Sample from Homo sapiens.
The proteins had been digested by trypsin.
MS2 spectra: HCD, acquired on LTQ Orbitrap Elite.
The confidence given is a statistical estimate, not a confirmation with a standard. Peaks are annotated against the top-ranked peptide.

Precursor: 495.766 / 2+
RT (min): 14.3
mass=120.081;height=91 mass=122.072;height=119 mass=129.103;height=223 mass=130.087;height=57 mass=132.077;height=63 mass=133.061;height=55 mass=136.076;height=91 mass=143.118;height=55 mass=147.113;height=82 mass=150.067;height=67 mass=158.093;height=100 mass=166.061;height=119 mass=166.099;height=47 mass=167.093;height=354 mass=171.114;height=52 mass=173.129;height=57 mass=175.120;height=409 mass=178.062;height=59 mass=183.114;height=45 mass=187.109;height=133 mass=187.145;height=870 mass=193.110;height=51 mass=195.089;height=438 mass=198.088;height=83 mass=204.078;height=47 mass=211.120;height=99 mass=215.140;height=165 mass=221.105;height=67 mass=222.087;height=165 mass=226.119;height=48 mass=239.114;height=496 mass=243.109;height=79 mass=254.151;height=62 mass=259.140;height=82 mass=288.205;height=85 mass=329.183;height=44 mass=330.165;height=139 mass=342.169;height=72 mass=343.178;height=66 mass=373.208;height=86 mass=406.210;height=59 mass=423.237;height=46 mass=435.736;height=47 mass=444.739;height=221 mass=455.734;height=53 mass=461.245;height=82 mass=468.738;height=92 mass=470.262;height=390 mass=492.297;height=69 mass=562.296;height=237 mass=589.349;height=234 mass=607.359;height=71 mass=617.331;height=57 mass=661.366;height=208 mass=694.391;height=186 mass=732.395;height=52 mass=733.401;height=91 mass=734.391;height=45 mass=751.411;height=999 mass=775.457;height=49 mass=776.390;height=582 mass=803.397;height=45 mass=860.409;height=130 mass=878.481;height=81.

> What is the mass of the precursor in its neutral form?
A neutral mass of 989.517 Da follows from (m/z − 1.00728) × 2.

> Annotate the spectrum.
187.145 is a2+, 776.390 is y7+, 175.120 is y1+, 562.296 is y5+, 661.366 is y6+, 215.140 is b2+, 330.165 is b3+, 158.093 is y1-NH3+, 461.245 is y4+, 343.178 is y3-NH3+

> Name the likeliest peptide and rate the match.
  TLDVTTGQR, very strong, 99%